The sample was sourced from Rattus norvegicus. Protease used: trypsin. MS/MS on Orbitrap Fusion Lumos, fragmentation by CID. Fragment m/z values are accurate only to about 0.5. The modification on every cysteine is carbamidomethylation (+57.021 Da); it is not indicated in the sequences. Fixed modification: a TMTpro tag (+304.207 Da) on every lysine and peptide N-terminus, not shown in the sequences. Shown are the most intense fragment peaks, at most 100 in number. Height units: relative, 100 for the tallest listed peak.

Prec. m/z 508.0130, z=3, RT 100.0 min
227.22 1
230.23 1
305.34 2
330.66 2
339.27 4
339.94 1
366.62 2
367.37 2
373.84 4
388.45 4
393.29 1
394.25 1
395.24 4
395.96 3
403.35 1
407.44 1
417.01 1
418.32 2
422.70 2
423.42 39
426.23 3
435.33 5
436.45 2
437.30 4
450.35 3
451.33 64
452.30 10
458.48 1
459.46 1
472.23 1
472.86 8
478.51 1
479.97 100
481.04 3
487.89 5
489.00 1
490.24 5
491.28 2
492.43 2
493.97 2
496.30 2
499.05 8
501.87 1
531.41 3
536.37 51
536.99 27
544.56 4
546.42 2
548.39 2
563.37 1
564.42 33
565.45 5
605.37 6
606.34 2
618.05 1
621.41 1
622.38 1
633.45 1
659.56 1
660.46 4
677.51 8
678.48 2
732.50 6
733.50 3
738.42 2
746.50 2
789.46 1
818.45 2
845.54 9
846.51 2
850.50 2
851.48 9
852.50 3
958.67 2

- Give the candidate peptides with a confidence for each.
  SQLIVLLK, probability 99%

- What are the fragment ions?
  339.27 is y3²⁺; 373.84 is b4²⁺; 423.42 is b5²⁺; 451.33 is y1; 452.30 is y1 13C; 479.97 is b6²⁺; 536.37 is b7²⁺; 564.42 is y2; 565.45 is y2 13C; 605.37 is a3; 660.46 is y3-NH3; 677.51 is y3; 678.48 is y3 13C; 746.50 is b4; 845.54 is b5; 846.51 is b5 13C

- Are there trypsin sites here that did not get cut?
  Missed cleavages: none.

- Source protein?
  H(+)/Cl(-) exchange transporter 7 (Clcn7, P51799), residues 680 to 687.